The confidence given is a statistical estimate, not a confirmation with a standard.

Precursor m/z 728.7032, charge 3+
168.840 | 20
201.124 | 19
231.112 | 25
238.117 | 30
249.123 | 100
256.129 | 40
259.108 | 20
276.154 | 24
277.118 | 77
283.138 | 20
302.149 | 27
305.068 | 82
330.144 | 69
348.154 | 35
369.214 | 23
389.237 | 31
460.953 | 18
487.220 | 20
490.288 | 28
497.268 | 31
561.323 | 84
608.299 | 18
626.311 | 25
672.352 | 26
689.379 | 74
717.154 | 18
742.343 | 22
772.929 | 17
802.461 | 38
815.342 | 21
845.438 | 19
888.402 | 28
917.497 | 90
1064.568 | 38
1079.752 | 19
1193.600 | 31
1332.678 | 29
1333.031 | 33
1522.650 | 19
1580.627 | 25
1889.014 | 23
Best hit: EFAFPGTLQEFDIQATLEK
Assignment confidence: 0.99
Lower-ranked matches: none close
PTMs: none
Chemical formula: C101H150N22O32
Precursor mass error: +4.2 ppm
Share of listed intensity explained: 67%
Bonds covered: 12 of 18
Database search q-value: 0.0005
Species: Sordaria macrospora
Peak annotations: int. PGT-H2O 238.12, a2 249.12, int. PGT 256.13, b2-H2O 259.11, y2 276.15, b2 277.12, int. FPG 302.15, b3-H2O 330.14, b3 348.15, int. PGTL 369.21, y3 389.24, y4 490.29, int. PGTLQ 497.27, y5 561.32, int. PGTLQE 626.31, y6-NH3 672.35, y6 689.38, y7 802.46, y15^2+ 845.44, y8 917.50, y9 1064.57, y10 1193.60

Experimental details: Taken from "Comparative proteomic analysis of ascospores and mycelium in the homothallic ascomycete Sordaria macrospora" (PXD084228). The sample comes from Sordaria macrospora. Mycelium (liquid SWG, 4 days) or ascospores (solid SWG, 9-12 days) ground in liquid nitrogen, lysed; 12% SDS-PAGE lanes cut into 6 slices, in-gel digestion, C18 STAGE tips; nanoLC C18 on Q Exactive HF, data-dependent top-10 HCD. The peptides result from digestion with trypsin. Peptides were fragmented with HCD and the spectra were recorded on Q Exactive HF.